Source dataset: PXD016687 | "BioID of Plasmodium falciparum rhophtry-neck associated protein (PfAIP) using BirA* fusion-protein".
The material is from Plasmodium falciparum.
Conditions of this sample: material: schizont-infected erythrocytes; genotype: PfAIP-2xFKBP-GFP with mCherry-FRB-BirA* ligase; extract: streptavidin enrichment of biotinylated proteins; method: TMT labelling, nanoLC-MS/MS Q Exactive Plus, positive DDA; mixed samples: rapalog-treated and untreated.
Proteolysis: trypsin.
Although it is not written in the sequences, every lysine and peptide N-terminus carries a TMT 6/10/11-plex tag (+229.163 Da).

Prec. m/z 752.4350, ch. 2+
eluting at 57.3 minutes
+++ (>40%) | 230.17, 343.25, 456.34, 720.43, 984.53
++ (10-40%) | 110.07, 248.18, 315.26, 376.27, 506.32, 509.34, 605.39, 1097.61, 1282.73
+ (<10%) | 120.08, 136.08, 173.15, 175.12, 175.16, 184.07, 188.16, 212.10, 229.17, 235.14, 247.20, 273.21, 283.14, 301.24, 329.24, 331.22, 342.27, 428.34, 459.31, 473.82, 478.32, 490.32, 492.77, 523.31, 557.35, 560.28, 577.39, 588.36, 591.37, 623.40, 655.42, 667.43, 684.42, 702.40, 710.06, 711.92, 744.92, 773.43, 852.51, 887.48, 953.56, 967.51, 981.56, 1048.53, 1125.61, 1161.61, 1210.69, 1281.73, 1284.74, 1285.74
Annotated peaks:
m/z 230.17: cleaved tag
m/z 283.14: internal PNA
m/z 315.26: a1
m/z 343.25: b1
m/z 376.27: y1
m/z 428.34: a2
m/z 456.34: b2
m/z 459.31: y2-CH4SO
m/z 523.31: y2
m/z 588.36: y3-CH4SO
m/z 667.43: b4
m/z 702.40: y4-CH4SO
m/z 720.43: p-CH4SO++
m/z 773.43: y5-CH4SO
m/z 852.51: b6
m/z 887.48: y6-CH4SO
m/z 953.56: a7
m/z 981.56: b7
m/z 984.53: y7-CH4SO
m/z 1048.53: y7
m/z 1097.61: y8-CH4SO
m/z 1161.61: y8
Peptide matches:
1) LLPNANEM(+15.99)K (near certain, 99%)
Elemental formula: C60[13C]8H116N14[15N]2O19S
Calculated mass: 1502.8532 Da
Error: +1.5 ppm
Intensity explained: 68%
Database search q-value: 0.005
Observed mass: 1502.855 Da